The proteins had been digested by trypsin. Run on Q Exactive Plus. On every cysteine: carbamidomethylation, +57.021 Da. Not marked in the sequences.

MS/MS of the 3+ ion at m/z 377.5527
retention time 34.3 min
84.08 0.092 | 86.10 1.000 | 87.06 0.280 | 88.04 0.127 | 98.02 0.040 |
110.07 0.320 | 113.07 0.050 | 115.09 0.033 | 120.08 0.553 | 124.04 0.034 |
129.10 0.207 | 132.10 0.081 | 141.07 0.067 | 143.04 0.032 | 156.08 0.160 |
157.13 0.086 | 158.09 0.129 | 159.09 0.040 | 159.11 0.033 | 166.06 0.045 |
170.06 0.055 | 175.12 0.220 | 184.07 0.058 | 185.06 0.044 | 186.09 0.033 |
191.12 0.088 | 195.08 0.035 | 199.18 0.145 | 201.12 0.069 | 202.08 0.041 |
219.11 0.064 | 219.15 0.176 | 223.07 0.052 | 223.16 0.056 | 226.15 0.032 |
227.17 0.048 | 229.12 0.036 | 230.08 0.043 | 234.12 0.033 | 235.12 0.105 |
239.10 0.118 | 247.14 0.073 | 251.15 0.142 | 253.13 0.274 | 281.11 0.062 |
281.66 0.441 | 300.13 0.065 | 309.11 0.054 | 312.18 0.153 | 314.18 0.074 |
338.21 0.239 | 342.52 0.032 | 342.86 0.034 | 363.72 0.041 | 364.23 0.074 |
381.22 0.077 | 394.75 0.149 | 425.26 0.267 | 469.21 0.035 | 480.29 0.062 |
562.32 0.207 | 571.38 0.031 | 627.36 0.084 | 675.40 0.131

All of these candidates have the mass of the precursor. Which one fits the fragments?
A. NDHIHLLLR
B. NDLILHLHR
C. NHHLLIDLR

Answer: B (NDLILHLHR).

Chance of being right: 0.99
Assignments: [(86.10, "L/I immonium"), (281.66, "y4^2"), (110.07, "H immonium"), (87.06, "a1"), (425.26, "y3"), (338.21, "y5^2"), (175.12, "y1"), (562.32, "y4"), (312.18, "y2"), (394.75, "y6^2"), (199.18, "int. LI-28"), (251.15, "int. LH"), (675.40, "y5"), (158.09, "y1-17"), (88.04, "D immonium"), (364.23, "int. ILH"), (201.12, "int. DL-28"), (223.16, "int. LH-28"), (227.17, "int. LI"), (230.08, "b2"), (202.08, "a2"), (229.12, "int. DL")]